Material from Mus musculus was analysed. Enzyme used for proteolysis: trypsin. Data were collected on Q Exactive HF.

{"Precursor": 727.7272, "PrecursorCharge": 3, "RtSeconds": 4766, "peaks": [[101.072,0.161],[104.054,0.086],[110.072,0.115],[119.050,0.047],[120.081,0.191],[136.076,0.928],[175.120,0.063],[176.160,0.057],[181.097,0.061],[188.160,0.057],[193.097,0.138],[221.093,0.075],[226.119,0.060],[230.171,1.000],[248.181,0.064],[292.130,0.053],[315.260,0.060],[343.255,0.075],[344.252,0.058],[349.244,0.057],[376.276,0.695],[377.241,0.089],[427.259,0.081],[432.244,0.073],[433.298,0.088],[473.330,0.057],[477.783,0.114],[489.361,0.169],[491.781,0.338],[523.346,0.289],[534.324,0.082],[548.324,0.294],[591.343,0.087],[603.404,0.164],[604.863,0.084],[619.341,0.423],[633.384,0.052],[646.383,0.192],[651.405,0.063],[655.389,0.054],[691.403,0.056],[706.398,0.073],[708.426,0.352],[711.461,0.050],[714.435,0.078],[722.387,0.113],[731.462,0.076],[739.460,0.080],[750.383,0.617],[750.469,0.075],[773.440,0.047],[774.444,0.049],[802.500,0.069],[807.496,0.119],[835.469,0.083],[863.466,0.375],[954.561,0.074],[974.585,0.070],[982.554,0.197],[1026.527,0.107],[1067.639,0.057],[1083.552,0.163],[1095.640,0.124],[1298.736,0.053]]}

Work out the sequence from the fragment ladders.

In neutral form, the 3+ precursor at m/z 727.7272 has a mass of 2180.160 Da.

From a start of water plus a proton (19.018), the y ions read from the C-terminal end:
y1 376.276: +357.258 = K(+229.16)
y2 523.346: +147.070 = F
y3 651.405: +128.059 = Q
y4 708.426: +57.021 = G
y5 807.496: +99.070 = V
From the last y ion up to MH+: 1373.67 = an unresolved gap

The b series is read from the N-terminus and starts from a proton (1.007):
b1 377.241: +376.234 = F with the terminal +229.16
b ion 619.341: +242.100 = a mass that would fit N + Q
b ion 750.383: +131.042 = M
b ion 863.466: +113.083 = L/I
b ion 1026.527: +163.061 = Y
b ion 1083.552: +57.025 = G

From b 1083.552, y 807.496 and the neutral mass: 291.13 = a mass that would fit Q + Y

What the steps support is [TMT6plex]-F(242.100 Da)MLYG(291.13 Da)VGQFK[TMT6plex]; they leave the rest open. Each L may be isoleucine.

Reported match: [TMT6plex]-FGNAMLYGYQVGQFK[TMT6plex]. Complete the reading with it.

Gap 242.100 -> GNA (242.102)
Gap 291.13 -> YQ (291.122)
The peptide's calculated mass is 2180.149 Da.

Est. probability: 99%
Identified fragments: 376.276 y(1), 523.346 y(2), 651.405 y(3), 708.426 y(4), 807.496 y(5), 377.241 b(1), 619.341 b(4), 750.383 b(5), 863.466 b(6), 1026.527 b(7), 1083.552 b(8), 691.403 y(4)-17, 349.244 a(1), 591.343 a(4), 722.387 a(5), 835.469 a(6), 193.097 int(YG-28), 221.093 int(YG), 292.130 int(YQ), 101.072 immonium Q, 104.054 immonium M, 120.081 immonium F, 136.076 immonium Y, 230.171 cleaved tag
Likely interfering peptide: [TMT6plex]-RPQLEELITAAQNLK[TMT6plex] (3+), giving 489.361 y(2), 603.404 y(3), 731.462 y(4), 802.500 y(5), 974.585 y(7), 982.554 b(6), 1095.640 b(7)